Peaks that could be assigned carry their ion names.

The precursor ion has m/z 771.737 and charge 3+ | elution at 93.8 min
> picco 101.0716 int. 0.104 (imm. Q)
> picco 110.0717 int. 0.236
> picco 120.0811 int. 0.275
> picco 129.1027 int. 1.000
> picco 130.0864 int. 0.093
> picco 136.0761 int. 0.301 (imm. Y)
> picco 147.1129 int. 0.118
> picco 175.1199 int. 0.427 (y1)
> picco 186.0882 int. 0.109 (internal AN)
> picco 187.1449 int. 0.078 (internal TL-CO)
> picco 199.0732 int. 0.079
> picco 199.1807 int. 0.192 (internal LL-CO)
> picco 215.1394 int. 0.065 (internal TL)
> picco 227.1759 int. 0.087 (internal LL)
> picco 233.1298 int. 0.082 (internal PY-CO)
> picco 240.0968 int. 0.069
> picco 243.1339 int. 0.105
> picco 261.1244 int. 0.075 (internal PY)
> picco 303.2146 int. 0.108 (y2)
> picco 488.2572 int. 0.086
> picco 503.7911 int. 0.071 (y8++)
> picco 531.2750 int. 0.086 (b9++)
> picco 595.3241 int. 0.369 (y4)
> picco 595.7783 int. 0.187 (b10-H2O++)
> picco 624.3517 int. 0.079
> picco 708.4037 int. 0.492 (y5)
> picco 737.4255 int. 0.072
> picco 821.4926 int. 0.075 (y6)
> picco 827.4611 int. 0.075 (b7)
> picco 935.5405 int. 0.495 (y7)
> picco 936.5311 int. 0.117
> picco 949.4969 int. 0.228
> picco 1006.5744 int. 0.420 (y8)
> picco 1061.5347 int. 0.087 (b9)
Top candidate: [Gln->pyro-Glu]-QIKPYTLM[Oxidation]SM[Oxidation]VANLLYEKR
Confidence: 0.99
Modified residues: cyclisation to pyroglutamate on the N-terminus, oxidation on M8 and oxidation on M10
Share of listed intensity explained: 61%
Cleavages seen: 9 of 18
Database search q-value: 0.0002
Precursor neutral mass: 2312.189 Da
Order taken from the database: Q1-L7, M8-S9, M10-V11, Y16-E17

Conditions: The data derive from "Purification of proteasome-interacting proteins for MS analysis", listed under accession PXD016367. The sample originates from Homo sapiens. The study screens for proteins that interact with the proteasome in human HCT116 cells. Cells with an endogenous PSMD6-EGFP-3xFLAG knock-in and untagged wild-type cells were formaldehyde cross-linked, and proteasome complexes were affinity-purified with anti-FLAG beads for LC-MS/MS, with wild type as the background control. Conditions of this sample: strain: HCT116; material: cells; genotype: PSMD6-EGFP-3xFLAG knock-in (homozygous); treatment: formaldehyde cross-linking 0.2%; extract: anti-FLAG pull-down, FLAG peptide elution. Digested with trypsin. Fragmentation: HCD; instrument: Q Exactive.